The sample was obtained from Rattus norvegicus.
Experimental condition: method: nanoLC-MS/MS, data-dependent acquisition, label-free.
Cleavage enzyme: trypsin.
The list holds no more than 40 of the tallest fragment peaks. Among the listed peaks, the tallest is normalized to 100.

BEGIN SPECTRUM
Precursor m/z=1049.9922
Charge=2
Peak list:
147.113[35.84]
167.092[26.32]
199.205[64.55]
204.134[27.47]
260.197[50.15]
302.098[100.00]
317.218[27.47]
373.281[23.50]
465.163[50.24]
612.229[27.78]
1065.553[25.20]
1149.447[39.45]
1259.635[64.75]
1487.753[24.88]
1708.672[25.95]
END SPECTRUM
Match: DGEYFVEH[Carbamidomethyl]DGGNTFTILK
Assignment confidence: medium, 70%
Peak labels: 147.113 [y1], 260.197 [y2], 302.098 [b3], 373.281 [y3], 465.163 [b4], 612.229 [b5], 1065.553 [y10], 1149.447 [b9], 1259.635 [y11], 1487.753 [y13], 1708.672 [b15-H2O]